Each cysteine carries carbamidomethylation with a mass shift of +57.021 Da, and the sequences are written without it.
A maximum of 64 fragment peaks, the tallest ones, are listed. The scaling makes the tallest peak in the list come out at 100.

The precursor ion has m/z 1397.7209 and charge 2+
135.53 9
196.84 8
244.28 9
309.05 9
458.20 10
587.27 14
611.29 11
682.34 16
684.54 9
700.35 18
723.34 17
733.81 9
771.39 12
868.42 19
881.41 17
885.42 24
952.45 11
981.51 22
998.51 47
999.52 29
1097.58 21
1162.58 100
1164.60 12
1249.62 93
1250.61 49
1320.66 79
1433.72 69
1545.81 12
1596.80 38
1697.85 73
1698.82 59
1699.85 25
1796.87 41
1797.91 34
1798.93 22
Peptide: AASVEEIANLVTYLASPLASATTGASMR 0.99
Calculated mass: 2793.4219 Da
Mass error: +1.9 ppm
Share of listed intensity explained: 67%
Bond coverage: 14 of 27
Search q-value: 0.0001
Interpreted peaks: [(587.27, "b6"), (682.34, "b7-H2O"), (700.35, "b7"), (723.34, "y7"), (771.39, "b8"), (868.42, "b9-NH3"), (881.41, "y9"), (885.42, "b9"), (952.45, "y10"), (981.51, "b10-NH3"), (998.51, "b10"), (1097.58, "b11"), (1162.58, "y12"), (1249.62, "y13"), (1320.66, "y14"), (1433.72, "y15"), (1545.81, "b15"), (1596.80, "y16"), (1697.85, "y17")]

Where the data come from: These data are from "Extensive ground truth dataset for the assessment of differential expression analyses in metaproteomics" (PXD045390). Enzyme: trypsin. The fragmentation method was HCD, and the measurements were made on Orbitrap Exploris 480.